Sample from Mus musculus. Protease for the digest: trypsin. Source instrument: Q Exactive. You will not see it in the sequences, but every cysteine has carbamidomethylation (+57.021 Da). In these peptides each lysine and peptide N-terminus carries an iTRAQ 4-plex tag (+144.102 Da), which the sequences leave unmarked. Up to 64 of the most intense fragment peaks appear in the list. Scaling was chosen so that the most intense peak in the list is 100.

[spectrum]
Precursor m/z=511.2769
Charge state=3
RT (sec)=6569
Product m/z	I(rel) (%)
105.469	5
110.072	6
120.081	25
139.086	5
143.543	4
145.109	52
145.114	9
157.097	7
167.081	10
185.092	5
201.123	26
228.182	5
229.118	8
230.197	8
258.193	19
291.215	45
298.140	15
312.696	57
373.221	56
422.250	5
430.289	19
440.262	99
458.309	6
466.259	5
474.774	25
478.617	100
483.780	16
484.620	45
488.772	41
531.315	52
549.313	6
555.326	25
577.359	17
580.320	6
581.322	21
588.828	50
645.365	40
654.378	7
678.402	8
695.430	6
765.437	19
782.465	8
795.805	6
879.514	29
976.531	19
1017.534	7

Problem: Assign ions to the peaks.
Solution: 291.215 -> y1 | 695.430 -> y4 | 782.465 -> y5 | 879.514 -> y6 | 440.262 -> y6 2+ | 258.193 -> b1 | 373.221 -> b2 | 430.289 -> y2-NH3 | 577.359 -> y3-NH3 | 678.402 -> y4-NH3 | 765.437 -> y5-NH3 | 474.774 -> y7-H3PO4 2+ | 531.315 -> y8-H3PO4 2+ | 588.828 -> y9-H3PO4 2+ | 555.326 -> b4-H3PO4 | 230.197 -> a1 | 458.309 -> a3 | 478.617 -> p-H3PO4 3+ | 157.097 -> internal-PS-CO | 167.081 -> internal-PS-H2O | 185.092 -> internal-PS | 201.123 -> internal-DI-CO | 229.118 -> internal-DI | 120.081 -> F immonium | 145.109 -> whole tag

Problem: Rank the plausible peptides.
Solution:
- IDIS(+79.97)PSTFRK	99%

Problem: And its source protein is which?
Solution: Thyroid hormone receptor-associated protein 3 (Thrap3, Q569Z6), residues 676 to 685.

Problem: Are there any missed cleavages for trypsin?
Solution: After R9; 1 in total.